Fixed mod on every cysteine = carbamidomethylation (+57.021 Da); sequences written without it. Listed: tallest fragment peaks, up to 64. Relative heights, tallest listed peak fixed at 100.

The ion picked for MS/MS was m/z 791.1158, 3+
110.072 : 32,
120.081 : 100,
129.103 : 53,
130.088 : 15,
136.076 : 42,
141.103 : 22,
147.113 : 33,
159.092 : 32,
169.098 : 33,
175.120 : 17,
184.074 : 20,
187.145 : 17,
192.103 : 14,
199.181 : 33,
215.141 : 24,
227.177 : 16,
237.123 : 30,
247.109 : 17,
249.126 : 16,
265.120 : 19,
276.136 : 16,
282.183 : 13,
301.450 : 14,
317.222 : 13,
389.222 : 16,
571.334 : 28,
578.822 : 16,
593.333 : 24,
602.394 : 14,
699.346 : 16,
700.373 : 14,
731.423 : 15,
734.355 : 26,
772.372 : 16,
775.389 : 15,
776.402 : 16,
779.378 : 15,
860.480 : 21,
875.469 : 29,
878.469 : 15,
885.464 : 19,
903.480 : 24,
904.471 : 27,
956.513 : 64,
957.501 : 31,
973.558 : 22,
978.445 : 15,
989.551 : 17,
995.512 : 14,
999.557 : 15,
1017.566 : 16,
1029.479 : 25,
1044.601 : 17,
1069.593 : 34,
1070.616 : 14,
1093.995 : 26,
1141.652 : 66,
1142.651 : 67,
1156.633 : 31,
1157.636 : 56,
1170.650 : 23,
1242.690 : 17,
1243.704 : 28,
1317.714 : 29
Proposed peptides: {"QFLWGSALLITPALEEGVTVVK": "secure"}
Modified residues: none | Elemental formula: C112H179N25O31 | Calculated monoisotopic mass: 2370.3199 Da | Precursor error: +2.4 ppm | Matched intensity: 38% | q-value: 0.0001 | Protein's organism: Danio rerio | Order taken from the database: Q1-F2, W4-L8, G17-V21
Peak identities: 120.081 -> F immonium, 129.103 -> y1-H2O+, 130.088 -> y1-NH3+, 147.113 -> y1+, 159.092 -> W immonium, 215.141 -> y4-NH3++, 276.136 -> b2+, 282.183 -> internal-PAL, 389.222 -> b3+, 571.334 -> y11++, 602.394 -> y6+, 731.423 -> y7+, 772.372 -> b7-H2O+, 860.480 -> y8+, 885.464 -> b8-H2O+, 903.480 -> b8+, 973.558 -> y9+, 1044.601 -> y10+, 1141.652 -> y11+, 1142.651 -> y11+ 13C, 1242.690 -> y12+

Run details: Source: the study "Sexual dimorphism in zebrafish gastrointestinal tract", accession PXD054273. The biological material was derived from Danio rerio. Digestion protease: trypsin. Instrument: Q Exactive HF (fragmentation by HCD).